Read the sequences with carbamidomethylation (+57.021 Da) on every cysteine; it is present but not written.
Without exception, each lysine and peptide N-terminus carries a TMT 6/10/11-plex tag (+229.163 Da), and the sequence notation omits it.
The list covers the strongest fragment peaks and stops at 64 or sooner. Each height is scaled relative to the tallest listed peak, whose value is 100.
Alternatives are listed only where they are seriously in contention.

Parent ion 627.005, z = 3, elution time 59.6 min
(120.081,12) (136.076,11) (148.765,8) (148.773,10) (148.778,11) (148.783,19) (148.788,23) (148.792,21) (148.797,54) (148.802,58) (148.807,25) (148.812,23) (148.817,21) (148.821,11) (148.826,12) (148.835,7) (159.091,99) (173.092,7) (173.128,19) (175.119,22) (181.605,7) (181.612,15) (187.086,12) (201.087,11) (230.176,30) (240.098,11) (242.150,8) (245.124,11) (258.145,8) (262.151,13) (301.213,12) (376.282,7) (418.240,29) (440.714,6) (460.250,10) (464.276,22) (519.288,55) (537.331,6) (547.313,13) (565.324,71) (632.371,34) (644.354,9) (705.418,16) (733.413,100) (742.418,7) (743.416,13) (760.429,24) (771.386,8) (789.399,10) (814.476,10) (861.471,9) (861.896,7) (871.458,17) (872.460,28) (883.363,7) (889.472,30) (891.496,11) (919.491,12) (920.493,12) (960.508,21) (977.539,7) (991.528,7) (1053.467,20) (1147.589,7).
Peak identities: 175.119 is y1 +R, 262.151 is y2 +S, 418.240 is y4 +GV, 519.288 is y5 +T, 632.371 is y6 +I, 760.429 is y7 +Q, 889.472 is y8 +E, 960.508 is y9 +A, 733.413 is b5, 919.491 is b6 +W, 245.124 is y2-NH3, 742.418 is y7-H2O, 871.458 is y8-H2O, 644.354 is b4-H2O, 891.496 is a6, 173.092 is internal AE-CO, 201.087 is internal AE, 242.150 is internal QI, 258.145 is internal TGV, 136.076 is Y immonium, 159.091 is W immonium, 920.493 is b6 isotope
First choice: AYTPAWAEQITGVSR
Probability: 0.99
Modified residues: only the fixed ones; Elemental formula: C82[13C]4H132N21[15N]O25; Calculated mass: 1877.9839 Da; Explained intensity: 44%; Bonds covered: 9 of 14; Species: Escherichia coli; Order not fixed by the main ion series: A1-A5, G12-V13

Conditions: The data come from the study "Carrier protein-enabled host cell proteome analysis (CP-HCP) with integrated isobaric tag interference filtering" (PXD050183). Taxonomy: Escherichia coli. Sample conditions: strain: DH5-alpha; material: cell lysate digest; medium: LB broth. The proteins underwent trypsin digestion. MS2 spectra: HCD, acquired on Orbitrap Fusion.